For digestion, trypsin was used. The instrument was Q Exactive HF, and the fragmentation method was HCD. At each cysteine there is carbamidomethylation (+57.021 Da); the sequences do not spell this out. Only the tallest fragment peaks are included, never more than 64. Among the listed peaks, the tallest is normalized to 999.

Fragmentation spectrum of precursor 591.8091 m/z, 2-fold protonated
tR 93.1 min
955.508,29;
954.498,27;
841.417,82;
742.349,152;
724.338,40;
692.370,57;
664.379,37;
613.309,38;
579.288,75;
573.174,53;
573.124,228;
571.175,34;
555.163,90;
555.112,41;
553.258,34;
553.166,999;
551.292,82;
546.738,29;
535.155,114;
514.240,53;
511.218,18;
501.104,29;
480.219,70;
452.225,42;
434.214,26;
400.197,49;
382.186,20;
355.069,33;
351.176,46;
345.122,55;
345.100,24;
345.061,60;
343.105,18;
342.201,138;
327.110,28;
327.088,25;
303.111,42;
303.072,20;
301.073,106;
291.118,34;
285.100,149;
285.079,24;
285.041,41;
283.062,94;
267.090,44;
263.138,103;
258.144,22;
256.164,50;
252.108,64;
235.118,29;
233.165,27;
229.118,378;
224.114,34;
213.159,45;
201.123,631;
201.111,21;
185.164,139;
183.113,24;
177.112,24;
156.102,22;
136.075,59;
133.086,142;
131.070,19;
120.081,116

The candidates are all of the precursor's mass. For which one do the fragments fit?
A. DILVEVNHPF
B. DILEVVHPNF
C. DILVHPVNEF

Option A. The b and y ion matches total 9 for A, 6 for B and 5 for C.

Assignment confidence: very strong
What each peak is: 120.081 is immonium F, 201.123 is a2, 229.118 is b2, 263.138 is y2, 342.201 is b3, 351.176 is internal VNH, 382.186 is y3-H2O, 400.197 is y3, 480.219 is internal EVNH, 514.240 is y4, 613.309 is y5, 724.338 is y6-H2O, 742.349 is y6, 841.417 is y7, 954.498 is y8, 955.508 is y8 iso1